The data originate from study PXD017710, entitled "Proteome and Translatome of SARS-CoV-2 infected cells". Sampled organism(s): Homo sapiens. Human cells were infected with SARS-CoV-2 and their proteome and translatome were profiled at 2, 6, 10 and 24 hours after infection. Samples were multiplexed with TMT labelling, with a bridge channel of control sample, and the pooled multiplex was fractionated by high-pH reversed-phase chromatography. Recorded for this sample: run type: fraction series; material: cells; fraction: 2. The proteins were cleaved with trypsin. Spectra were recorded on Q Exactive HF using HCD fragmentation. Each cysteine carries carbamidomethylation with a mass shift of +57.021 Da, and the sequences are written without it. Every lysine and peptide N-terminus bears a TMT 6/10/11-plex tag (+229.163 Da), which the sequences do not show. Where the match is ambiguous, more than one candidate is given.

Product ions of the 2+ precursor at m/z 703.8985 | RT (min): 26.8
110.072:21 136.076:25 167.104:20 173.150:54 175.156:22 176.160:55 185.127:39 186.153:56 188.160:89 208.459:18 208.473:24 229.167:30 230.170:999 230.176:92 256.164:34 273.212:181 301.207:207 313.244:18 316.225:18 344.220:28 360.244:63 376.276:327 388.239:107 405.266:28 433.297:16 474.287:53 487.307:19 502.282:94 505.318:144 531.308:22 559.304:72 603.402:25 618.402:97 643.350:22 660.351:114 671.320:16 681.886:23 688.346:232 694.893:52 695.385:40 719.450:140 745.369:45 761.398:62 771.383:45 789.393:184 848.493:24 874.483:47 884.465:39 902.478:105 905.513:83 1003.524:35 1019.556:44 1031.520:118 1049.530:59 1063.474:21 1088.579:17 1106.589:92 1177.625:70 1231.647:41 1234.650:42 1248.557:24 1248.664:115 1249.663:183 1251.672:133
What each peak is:
y1 376.276
y2 505.318
y3 618.402
y4 719.450
y5 848.493
y6 905.513
y7 1019.556
y8 1106.589
b1 301.207
b2 388.239
b3 502.282
b4 559.304
b5 688.346
b6 789.393
b7 902.478
b8 1031.520
y2-H2O 487.307
y8-H2O 1088.579
b5-NH3 671.320
b6-H2O 771.383
b7-H2O 884.465
a1 273.212
a2 360.244
a3 474.287
a4 531.308
a5 660.351
a6 761.398
a7 874.483
a8 1003.524
prec-H2O++ 694.893
prec-NH3++ 695.385
whole tag 230.170
Peptide: ASNGETLEK (prob. 99%)
Modified residues: only the fixed ones
Elemental formula: C54[13C]8H105N13[15N]2O21
Calculated monoisotopic mass: 1405.7819 Da
Mass error: +0.4 ppm
Intensity explained: 72%
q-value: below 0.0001
Taxon: Homo sapiens
Measured neutral mass: 1405.782 Da
Order taken from the database: none